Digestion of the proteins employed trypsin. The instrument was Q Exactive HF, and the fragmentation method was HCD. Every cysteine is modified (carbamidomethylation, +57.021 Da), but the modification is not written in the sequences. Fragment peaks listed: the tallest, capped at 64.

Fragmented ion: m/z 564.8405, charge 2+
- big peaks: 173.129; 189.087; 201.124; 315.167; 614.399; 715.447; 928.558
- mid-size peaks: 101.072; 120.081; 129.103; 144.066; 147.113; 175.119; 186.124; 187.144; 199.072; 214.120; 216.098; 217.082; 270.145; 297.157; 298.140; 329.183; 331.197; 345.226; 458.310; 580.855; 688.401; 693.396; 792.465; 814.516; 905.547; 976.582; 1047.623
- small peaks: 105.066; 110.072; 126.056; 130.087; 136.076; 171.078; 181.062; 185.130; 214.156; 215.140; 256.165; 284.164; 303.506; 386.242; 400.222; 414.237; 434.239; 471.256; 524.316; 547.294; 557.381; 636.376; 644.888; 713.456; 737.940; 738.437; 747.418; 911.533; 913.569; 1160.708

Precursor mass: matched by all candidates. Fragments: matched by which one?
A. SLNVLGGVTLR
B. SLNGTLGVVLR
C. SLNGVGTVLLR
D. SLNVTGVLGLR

Option D, SLNVTGVLGLR.

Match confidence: firm
Annotated peaks:
173.13,a2+
175.12,y1+
186.12,internal NV-CO
201.12,b2+
214.12,internal NV
297.16,b3-H2O+
298.14,b3-NH3+
315.17,b3+
345.23,y3+
386.24,a4+
414.24,b4+
458.31,y4+
557.38,y5+
614.40,y6+
715.45,y7+
814.52,y8+
911.53,y9-NH3+
928.56,y9+